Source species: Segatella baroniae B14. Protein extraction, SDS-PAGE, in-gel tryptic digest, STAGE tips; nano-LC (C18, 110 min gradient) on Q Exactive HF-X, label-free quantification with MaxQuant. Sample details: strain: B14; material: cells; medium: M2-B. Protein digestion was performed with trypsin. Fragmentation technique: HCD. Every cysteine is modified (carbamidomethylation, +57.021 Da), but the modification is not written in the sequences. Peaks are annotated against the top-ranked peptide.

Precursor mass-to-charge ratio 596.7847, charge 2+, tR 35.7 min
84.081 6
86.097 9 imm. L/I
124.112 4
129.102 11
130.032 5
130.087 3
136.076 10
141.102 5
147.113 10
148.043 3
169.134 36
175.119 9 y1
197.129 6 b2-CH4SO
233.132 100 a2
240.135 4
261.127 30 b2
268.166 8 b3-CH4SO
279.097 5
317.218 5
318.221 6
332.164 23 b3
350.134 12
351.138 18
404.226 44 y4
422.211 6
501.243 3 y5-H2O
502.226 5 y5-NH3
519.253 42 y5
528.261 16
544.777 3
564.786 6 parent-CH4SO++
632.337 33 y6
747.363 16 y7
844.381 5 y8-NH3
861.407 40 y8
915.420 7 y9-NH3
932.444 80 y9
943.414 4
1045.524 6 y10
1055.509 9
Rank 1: M(+15.99)IANDLN(+0.98)GTAR
Posterior probability: 99%
Modifications: oxidation on M1 and deamidation on N7; Matched intensity: 72%; Bond coverage: 8 of 10; Measured neutral mass: 1191.555 Da